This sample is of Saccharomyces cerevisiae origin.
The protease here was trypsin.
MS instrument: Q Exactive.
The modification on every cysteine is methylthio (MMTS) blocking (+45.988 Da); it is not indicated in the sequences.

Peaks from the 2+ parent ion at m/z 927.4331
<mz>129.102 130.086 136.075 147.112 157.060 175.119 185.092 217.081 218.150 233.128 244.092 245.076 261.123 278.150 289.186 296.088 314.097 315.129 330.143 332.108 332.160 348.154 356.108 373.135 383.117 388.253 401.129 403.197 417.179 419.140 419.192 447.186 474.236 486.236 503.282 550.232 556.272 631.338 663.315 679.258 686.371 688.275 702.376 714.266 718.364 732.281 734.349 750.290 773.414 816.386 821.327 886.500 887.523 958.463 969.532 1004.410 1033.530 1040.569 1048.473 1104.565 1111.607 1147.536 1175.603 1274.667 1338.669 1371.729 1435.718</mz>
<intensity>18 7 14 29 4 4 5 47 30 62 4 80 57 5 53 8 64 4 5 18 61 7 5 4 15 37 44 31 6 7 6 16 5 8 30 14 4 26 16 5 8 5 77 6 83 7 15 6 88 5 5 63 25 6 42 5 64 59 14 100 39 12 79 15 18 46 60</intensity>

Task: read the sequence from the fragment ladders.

With m/z 927.4331 and charge 2+, the precursor has a neutral mass of 1852.852 Da.

Take water plus a proton (19.018) as the start and read the y series from the C-terminus:
y1 147.112: +128.094 = K
y2 218.150: +71.038 = A
y3 289.186: +71.036 = A
y4 388.253: +99.067 = V
y5 503.282: +115.029 = D
y6 631.338: +128.056 = Q
y7 702.376: +71.038 = A
y8 773.414: +71.038 = A
y9 886.500: +113.086 = L/I
y10 1033.530: +147.030 = M(+15.99)
y11 1104.565: +71.035 = A
y12 1175.603: +71.038 = A
y13 1338.669: +163.066 = Y
y14 1435.718: +97.049 = P
The last y ion falls 418.14 short of MH+, which corresponds to residues not identified by this step

b series, reading in from the N-terminus, initial value a proton (1.007):
b2 245.076: +244.069 = tentatively D + E, or M(+15.99) + P, order unknown
b3 332.108: +87.032 = S
b4 419.140: +87.032 = S
b6 679.258: +260.118 = tentatively L/I + M(+15.99), or P + Y, order unknown
b7 750.290: +71.032 = A
b8 821.327: +71.037 = A

That gives [gap 244.069]SSPYAAM[+15.9949]LAAQDVAAK; these steps do not settle the rest. Any L could be I.

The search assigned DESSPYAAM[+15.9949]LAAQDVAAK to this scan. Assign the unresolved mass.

244.069: DE, 244.070 by calculation
Whole peptide: calculated 1852.851 Da, measured 1852.852.

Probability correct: 99%
Annotated peaks:
147.112 y1
218.150 y2
289.186 y3
388.253 y4
503.282 y5
631.338 y6
702.376 y7
773.414 y8
886.500 y9
1033.530 y10
1104.565 y11
1175.603 y12
1338.669 y13
1435.718 y14
718.364 y14++
245.076 b2
332.108 b3
419.140 b4
679.258 b6
750.290 b7
821.327 b8
129.102 y1-H2O
130.086 y1-NH3
969.532 y10-CH4SO
1040.569 y11-CH4SO
1111.607 y12-CH4SO
1274.667 y13-CH4SO
1371.729 y14-CH4SO
314.097 b3-H2O
401.129 b4-H2O
732.281 b7-H2O
217.081 a2
185.092 int(SP)
233.128 int(PY-CO)
244.092 int(QD)
261.123 int(PY)
315.129 int(AQD)
330.143 int(SPY-H2O)
332.160 int(PYA)
348.154 int(SPY)
403.197 int(PYAA)
419.192 int(SPYA)
550.232 int(PYAAM[+15.9949])
663.315 int(PYAAM[+15.9949]L)
136.075 immonium Y